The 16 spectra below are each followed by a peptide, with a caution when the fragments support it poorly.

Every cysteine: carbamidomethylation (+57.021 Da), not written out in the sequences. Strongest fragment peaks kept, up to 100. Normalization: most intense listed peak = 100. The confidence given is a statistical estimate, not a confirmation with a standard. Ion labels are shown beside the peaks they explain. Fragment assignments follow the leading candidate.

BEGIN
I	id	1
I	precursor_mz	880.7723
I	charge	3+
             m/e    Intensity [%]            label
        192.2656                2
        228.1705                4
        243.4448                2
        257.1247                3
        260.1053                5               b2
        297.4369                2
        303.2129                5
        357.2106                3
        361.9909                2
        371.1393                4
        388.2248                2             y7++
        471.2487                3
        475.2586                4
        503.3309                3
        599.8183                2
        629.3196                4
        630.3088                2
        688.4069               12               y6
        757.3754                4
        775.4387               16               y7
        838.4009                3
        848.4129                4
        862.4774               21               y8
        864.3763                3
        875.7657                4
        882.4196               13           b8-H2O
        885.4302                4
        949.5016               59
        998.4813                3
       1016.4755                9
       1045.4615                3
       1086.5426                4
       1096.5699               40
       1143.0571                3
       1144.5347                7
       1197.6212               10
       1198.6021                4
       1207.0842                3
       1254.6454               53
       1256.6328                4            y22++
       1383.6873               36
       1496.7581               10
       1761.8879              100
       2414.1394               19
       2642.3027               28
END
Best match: QMADINNLFTEQIM(+15.99)LSSKSQAVR (toss-up)

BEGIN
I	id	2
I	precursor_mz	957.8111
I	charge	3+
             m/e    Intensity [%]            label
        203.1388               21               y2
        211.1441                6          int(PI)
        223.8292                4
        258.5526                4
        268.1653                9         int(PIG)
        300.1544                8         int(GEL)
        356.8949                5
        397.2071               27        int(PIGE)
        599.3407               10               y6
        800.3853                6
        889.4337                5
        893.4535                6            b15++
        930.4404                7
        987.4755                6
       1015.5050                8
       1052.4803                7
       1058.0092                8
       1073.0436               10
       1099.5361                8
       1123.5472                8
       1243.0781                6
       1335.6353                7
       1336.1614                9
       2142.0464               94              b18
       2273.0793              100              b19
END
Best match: VALSGELYTFMHHLWLENMPIGELA (toss-up)

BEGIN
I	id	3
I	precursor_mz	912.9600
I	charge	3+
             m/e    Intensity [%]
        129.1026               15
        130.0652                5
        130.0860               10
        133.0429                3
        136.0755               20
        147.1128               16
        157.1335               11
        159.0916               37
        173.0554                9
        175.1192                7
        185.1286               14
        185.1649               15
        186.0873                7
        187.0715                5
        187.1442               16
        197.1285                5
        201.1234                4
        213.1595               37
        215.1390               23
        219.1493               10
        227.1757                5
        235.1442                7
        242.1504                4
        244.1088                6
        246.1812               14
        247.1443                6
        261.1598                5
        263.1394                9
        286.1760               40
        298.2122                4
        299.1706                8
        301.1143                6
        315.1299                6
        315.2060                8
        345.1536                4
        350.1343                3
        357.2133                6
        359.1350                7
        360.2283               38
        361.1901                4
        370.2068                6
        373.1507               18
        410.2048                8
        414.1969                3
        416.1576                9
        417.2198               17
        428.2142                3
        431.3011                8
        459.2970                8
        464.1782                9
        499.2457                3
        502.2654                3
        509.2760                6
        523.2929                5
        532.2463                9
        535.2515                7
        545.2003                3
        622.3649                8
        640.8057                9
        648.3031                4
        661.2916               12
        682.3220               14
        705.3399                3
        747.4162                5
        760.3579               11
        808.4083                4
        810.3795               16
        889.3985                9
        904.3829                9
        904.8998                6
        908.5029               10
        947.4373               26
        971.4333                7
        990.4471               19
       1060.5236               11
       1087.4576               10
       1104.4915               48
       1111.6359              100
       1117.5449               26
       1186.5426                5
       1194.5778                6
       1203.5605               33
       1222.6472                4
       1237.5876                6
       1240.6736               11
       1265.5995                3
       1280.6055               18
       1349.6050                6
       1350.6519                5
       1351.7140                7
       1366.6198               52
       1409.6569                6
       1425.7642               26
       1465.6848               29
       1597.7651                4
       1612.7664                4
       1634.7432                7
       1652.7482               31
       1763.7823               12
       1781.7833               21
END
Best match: none found

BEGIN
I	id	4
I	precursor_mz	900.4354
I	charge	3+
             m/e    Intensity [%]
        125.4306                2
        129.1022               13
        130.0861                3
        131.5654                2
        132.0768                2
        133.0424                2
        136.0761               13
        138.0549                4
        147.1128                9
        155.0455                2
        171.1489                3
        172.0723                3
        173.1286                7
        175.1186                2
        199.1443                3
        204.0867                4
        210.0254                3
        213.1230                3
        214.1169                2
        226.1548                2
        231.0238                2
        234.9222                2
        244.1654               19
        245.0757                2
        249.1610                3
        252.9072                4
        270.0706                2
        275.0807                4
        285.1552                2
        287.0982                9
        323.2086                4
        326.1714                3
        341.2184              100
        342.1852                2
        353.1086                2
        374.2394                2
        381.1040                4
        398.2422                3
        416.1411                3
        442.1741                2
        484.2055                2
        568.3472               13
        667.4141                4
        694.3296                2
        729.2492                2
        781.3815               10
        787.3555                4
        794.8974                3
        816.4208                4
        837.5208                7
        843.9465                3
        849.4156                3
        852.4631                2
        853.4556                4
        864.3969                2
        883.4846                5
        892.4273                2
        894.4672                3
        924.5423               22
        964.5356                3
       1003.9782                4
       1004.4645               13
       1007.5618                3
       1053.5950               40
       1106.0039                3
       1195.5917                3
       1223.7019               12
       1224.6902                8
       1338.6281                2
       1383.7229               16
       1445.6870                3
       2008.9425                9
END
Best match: no reliable match

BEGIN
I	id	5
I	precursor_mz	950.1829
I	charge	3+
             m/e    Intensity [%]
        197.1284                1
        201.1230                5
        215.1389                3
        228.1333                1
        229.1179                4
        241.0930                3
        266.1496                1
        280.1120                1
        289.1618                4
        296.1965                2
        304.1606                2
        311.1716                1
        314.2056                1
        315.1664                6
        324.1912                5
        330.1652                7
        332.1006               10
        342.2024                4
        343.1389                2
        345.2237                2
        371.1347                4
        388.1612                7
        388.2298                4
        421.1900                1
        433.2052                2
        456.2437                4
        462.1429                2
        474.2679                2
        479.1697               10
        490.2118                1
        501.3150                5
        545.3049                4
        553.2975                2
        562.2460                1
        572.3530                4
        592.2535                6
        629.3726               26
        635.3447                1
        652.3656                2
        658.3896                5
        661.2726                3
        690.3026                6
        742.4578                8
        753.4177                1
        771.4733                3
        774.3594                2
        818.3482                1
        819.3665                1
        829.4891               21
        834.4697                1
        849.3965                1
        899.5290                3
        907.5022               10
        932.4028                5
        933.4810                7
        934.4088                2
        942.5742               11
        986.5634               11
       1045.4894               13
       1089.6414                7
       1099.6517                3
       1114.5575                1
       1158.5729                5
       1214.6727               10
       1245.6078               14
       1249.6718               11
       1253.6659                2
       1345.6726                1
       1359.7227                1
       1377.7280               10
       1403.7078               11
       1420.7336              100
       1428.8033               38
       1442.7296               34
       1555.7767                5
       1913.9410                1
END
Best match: none found

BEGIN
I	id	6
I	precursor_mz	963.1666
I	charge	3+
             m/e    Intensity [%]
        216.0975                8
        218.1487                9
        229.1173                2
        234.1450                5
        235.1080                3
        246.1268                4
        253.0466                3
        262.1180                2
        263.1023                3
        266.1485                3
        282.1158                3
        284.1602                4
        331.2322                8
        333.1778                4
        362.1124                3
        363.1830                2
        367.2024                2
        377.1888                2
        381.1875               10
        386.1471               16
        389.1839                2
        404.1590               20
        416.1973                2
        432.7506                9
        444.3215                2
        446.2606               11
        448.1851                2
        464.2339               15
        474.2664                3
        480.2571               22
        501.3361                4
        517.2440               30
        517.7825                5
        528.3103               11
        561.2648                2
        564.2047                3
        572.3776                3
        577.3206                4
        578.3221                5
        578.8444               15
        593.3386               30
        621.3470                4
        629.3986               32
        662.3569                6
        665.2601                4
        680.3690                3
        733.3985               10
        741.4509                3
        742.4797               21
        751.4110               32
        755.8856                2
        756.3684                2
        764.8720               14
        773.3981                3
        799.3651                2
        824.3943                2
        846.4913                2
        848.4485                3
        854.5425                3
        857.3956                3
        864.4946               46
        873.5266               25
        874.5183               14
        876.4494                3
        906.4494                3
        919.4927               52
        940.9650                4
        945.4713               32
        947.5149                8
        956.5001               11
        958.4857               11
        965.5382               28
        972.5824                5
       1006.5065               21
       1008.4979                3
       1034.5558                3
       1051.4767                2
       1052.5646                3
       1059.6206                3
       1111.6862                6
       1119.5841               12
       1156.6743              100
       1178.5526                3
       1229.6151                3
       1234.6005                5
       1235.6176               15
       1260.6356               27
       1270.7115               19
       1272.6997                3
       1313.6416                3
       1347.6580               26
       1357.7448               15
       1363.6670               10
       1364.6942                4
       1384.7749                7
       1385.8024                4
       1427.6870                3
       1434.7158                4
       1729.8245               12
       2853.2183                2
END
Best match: unknown

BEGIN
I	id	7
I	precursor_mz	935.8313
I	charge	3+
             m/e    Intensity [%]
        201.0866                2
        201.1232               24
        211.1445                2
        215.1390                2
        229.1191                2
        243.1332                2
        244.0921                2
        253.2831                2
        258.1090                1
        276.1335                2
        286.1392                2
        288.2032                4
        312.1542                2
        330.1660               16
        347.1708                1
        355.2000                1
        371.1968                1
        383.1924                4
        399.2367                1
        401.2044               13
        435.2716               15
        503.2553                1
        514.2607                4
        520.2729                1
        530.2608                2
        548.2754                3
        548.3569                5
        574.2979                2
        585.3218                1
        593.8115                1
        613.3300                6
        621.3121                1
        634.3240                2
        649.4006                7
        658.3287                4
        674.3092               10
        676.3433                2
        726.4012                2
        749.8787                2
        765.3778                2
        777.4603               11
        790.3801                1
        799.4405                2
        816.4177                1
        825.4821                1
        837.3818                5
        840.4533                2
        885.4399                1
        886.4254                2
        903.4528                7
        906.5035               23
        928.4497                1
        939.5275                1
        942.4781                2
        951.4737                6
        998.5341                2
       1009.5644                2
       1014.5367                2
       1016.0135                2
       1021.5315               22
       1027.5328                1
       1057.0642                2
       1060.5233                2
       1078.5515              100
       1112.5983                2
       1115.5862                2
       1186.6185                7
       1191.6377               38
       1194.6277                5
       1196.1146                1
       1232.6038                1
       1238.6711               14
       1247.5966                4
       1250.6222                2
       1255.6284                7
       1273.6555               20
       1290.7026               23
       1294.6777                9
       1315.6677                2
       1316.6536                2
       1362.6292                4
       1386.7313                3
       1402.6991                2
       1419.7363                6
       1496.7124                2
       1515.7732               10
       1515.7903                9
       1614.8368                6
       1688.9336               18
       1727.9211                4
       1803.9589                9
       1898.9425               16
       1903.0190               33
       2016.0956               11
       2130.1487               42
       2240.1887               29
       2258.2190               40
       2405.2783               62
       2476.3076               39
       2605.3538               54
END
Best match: no confident match

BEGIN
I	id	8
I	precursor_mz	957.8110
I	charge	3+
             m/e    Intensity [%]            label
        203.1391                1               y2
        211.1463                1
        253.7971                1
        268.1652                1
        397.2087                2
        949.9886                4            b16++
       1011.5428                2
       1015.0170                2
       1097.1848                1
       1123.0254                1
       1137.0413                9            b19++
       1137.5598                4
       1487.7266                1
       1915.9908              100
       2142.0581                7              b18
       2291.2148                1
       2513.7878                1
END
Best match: VALSGELYTFMHHLWLENMPIGELA (toss-up)

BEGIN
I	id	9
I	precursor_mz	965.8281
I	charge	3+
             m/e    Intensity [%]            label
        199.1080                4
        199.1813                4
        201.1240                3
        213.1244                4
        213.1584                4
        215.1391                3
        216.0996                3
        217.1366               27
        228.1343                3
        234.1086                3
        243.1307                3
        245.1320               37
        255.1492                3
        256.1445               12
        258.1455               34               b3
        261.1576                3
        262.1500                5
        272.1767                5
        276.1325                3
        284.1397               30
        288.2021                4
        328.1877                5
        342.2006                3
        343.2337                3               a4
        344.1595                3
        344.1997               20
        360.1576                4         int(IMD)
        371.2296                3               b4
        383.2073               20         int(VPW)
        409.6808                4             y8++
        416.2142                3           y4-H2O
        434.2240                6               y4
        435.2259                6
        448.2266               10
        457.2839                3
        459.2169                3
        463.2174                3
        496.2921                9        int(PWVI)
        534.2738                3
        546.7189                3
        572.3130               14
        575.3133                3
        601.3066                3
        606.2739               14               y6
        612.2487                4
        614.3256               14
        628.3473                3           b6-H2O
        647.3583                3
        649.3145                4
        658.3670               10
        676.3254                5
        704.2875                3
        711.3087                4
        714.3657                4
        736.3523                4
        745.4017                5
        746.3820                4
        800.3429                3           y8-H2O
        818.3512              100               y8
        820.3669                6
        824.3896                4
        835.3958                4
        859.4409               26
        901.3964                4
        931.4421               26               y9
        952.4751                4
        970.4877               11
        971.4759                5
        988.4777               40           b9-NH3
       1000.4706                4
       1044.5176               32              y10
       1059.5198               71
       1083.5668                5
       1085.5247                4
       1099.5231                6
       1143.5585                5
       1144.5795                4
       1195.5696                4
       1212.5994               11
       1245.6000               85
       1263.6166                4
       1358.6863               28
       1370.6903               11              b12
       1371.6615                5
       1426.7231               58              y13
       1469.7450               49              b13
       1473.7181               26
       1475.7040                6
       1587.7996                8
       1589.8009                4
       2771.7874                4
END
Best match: TGVIFQIMDEHVVPWVILPDGDGTEK (very likely)

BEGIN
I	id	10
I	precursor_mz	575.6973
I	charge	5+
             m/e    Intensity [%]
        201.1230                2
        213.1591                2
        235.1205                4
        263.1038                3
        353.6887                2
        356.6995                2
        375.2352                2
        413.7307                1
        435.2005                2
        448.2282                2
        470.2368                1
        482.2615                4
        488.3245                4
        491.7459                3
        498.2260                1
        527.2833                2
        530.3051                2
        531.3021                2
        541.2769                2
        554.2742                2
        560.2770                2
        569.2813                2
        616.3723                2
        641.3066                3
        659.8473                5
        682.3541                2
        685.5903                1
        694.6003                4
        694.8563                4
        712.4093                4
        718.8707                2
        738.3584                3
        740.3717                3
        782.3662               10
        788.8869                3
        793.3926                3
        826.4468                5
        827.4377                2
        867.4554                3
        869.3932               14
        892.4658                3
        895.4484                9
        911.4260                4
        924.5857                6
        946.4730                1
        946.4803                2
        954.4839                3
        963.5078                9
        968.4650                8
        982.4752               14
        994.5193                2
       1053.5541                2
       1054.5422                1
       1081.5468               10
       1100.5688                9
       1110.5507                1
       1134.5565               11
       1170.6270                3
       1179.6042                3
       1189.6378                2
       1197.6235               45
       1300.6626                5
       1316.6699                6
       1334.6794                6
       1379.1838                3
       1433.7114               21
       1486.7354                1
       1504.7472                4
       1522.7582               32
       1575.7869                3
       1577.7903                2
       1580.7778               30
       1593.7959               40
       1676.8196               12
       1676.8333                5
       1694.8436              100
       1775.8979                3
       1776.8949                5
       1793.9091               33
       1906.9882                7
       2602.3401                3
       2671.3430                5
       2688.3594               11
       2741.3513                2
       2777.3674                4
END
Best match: no reliable match

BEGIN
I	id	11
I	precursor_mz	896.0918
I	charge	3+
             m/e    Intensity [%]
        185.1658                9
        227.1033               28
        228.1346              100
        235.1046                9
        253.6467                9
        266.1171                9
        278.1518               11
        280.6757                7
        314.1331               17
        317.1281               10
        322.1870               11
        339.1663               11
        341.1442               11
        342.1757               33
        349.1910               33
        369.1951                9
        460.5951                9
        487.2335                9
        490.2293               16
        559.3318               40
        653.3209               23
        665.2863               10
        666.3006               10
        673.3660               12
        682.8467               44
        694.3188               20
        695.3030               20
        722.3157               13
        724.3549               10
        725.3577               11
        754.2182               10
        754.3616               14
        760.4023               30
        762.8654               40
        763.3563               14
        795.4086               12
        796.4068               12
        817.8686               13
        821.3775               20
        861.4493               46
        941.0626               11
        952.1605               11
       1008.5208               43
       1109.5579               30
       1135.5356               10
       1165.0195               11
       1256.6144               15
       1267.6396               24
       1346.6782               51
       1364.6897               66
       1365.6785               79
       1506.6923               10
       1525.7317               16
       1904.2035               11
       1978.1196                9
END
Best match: unassigned

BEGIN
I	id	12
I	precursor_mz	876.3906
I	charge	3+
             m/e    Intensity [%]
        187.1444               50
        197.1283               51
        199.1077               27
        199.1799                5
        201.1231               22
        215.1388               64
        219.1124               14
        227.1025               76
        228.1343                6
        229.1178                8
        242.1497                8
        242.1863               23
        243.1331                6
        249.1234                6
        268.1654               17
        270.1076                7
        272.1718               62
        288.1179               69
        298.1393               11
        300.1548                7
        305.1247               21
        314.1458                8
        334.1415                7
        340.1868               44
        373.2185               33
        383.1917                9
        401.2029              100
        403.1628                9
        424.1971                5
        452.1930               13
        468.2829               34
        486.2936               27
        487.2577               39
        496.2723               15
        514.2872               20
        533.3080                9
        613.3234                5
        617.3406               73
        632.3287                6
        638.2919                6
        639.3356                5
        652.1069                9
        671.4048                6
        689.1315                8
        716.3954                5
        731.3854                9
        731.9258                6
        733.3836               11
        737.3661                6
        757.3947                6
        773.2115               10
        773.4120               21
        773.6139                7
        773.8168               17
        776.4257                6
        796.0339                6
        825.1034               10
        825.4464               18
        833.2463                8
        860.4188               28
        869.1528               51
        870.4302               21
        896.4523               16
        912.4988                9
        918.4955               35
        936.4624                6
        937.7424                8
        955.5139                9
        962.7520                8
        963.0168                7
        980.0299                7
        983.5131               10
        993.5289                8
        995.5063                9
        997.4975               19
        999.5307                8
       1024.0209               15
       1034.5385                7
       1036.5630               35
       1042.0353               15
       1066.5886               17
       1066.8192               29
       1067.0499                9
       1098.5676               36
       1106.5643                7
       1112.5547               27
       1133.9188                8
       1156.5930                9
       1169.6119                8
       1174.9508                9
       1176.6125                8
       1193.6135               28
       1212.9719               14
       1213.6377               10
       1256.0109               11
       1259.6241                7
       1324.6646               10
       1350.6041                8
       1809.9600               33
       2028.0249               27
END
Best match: unassigned

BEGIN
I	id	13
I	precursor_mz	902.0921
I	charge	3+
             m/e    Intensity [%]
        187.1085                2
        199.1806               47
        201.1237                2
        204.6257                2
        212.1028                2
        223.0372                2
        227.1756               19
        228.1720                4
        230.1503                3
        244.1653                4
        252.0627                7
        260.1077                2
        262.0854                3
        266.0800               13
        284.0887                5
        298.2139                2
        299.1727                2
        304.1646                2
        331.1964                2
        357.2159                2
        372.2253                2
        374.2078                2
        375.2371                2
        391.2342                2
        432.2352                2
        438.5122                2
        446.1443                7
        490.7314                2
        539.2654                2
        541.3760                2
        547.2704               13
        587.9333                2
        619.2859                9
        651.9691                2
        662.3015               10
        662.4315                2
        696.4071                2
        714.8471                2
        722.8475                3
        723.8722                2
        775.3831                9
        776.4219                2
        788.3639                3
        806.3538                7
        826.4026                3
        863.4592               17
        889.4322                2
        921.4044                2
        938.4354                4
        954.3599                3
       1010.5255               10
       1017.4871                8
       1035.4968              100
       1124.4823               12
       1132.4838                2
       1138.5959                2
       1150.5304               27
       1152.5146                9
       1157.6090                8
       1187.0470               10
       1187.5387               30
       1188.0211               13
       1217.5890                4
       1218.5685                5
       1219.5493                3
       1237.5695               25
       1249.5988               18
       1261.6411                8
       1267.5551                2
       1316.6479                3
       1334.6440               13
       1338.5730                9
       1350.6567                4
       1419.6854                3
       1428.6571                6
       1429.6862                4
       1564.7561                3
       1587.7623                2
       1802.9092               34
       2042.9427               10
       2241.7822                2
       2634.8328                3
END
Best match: unidentified

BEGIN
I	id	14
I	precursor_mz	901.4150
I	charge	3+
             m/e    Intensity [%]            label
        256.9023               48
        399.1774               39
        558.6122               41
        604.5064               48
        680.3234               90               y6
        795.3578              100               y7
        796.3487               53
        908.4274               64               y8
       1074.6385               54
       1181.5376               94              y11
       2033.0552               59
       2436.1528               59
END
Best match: ALNALCNDLMYELSDALDAFEADK (toss-up)

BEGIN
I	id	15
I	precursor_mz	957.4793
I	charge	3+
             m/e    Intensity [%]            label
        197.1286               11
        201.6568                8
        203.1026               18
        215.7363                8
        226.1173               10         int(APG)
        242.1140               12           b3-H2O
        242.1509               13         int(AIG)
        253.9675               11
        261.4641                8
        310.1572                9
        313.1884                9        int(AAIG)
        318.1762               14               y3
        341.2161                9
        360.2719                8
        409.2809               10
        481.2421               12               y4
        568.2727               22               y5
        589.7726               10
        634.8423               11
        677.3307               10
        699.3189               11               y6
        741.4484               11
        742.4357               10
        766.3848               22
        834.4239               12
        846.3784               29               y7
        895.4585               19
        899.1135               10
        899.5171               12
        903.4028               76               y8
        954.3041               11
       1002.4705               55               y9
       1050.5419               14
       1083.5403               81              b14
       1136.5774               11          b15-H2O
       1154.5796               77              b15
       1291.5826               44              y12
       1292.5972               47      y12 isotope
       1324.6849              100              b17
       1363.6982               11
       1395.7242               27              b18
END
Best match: TSAPGGGSAAAAIAAIGAALGTMVGFMSYGNK (very likely)

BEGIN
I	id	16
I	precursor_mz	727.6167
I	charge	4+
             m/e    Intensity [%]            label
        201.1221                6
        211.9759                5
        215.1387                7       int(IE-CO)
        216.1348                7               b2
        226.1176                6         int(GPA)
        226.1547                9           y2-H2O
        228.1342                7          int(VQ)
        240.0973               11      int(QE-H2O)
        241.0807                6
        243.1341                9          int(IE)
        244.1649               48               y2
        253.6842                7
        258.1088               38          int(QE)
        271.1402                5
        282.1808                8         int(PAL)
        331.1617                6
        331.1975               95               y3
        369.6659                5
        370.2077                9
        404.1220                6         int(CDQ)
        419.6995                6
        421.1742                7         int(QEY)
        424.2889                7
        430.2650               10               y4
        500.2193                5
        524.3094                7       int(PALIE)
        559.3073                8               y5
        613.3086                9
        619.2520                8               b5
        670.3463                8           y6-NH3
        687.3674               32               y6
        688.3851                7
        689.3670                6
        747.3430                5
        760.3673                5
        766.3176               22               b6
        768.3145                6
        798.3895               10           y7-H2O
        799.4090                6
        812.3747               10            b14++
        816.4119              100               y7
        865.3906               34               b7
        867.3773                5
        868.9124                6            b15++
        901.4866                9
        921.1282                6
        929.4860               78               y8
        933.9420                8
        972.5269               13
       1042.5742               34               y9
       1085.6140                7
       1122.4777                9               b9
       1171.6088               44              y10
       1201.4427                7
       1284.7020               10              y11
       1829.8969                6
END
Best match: SKCDQFVQEYGPALIEILEQEVSPK (near certain)

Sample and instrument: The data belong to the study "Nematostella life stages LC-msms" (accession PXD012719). The analysed material came from Nematostella vectensis. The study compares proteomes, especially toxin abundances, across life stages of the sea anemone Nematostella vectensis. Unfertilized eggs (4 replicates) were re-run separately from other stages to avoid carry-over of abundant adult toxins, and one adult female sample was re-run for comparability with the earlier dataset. Protein cleavage by trypsin. The peptides were measured on Q Exactive. Peaks come from MaxQuant's processed lists, in which most multiply charged fragments are given as 1+.